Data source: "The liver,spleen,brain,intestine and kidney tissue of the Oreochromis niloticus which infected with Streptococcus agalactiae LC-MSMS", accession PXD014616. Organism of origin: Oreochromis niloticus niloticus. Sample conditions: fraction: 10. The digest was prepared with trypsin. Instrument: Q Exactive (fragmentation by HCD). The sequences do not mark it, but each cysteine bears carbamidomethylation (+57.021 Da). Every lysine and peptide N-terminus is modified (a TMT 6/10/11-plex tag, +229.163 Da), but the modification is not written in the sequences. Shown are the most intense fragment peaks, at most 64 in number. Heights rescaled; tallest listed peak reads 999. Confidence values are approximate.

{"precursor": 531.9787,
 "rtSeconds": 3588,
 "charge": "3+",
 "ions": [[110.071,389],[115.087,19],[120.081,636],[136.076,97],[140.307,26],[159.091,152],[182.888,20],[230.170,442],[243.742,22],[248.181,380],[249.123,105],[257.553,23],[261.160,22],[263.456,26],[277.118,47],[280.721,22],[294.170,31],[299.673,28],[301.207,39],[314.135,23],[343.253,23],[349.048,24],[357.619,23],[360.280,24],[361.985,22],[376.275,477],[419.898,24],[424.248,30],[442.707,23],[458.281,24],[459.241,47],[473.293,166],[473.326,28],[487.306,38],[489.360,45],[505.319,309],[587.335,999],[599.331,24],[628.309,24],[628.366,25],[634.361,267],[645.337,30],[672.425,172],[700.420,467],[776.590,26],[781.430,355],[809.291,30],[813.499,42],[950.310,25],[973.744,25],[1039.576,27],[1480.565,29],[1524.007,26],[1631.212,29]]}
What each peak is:
376.275  y1
505.319  y2
634.361  y3
781.430  y4
301.207  b1
473.293  b3
587.335  b4
700.420  b5
813.499  b6
487.306  y2-18
672.425  a5
249.123  int(FE-28)
261.160  int(IF)
277.118  int(FE)
120.081  imm(F)
230.170  intact tag
Possible identities:
1. ATANIIFEEK (99%)
Modified residues: only the fixed ones
Molecular formula: C67[13C]8H122N14[15N]2O21
Share of listed intensity explained: 71%
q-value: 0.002
Protein match: Receptor expression-enhancing protein (REEP5, A0A669EET2)
Position in protein: 180-189
Precursor neutral mass: 1592.914 Da